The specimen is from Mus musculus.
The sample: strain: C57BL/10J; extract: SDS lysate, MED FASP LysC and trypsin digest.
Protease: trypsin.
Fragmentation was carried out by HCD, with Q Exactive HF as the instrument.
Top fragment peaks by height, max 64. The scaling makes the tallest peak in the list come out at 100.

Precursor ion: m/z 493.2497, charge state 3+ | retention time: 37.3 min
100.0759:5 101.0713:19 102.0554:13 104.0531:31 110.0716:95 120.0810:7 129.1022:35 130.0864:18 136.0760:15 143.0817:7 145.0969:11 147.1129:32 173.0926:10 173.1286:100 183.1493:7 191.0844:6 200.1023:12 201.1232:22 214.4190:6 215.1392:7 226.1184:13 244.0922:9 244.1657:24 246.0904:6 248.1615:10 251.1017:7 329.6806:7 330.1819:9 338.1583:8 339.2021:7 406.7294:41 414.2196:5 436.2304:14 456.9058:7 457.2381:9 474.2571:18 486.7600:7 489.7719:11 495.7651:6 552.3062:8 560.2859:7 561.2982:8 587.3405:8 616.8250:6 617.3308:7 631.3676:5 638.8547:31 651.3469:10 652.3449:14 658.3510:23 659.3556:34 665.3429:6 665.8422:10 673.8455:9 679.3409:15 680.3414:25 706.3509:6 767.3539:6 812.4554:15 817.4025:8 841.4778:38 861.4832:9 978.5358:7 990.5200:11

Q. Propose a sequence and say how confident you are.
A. MNELETEQRLSK
Conf.: 99%

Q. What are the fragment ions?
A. 147.1129 y1; 861.4832 y7; 990.5200 y8; 495.7651 y8^2; 552.3062 y9^2; 616.8250 y10^2; 673.8455 y11^2; 246.0904 b2; 129.1022 y1-H2O; 130.0864 y1-NH3; 486.7600 y8-H2O^2; 665.3429 y11-NH3^2; 101.0713 Imm-Q; 102.0554 Imm-E; 104.0531 Imm-M; 617.3308 y10^2 13C; 665.8422 y11-NH3^2 13C

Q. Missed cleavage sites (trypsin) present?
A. After R9; 1 in total.